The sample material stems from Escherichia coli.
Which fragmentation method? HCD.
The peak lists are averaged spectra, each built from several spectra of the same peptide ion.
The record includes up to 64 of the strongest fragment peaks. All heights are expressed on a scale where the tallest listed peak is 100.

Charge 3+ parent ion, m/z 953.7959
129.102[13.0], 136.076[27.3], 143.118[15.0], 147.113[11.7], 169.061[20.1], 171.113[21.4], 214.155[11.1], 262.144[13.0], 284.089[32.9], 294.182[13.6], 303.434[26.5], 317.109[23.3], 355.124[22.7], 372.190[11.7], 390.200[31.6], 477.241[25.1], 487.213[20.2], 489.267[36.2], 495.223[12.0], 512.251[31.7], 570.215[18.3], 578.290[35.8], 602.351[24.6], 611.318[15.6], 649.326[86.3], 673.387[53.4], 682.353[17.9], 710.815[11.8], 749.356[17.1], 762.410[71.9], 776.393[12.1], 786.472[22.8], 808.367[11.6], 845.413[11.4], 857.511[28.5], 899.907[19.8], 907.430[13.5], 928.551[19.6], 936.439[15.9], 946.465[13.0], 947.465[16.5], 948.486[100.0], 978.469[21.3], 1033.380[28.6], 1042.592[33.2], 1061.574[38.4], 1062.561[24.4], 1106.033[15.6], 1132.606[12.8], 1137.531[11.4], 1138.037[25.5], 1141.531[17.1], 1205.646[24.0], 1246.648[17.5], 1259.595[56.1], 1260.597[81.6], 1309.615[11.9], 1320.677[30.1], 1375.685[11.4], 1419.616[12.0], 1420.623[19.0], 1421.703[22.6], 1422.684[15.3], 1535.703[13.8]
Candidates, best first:
#1 AVGKGAYEMAYSQQENALWLATSQSR	0.99
Elemental formula: C124H191N35O41S
Calculated mass: 2858.3657 Da
Share of listed intensity explained: 37%
Bond coverage: 14 of 25
Protein match: Uncharacterized protein YncE (yncE, P76116)
Stretches of unproven order: A1-V2, G3-E8, S12-Q14, S23-R26
Peak labels:
948.486 → y_8
649.326 → y_6
762.410 → y_7
1061.574 → y_9
578.290 → y_5
136.076 → Y immonium
477.241 → y_4
1062.561 → y_9+i
171.113 → b_2
978.469 → b_10
899.907 → b_17^2
1246.648 → y_11
1141.531 → b_11
1106.033 → b_20^2
143.118 → a_2
907.430 → b_9
1132.606 → y_10
776.393 → b_8
1375.685 → y_12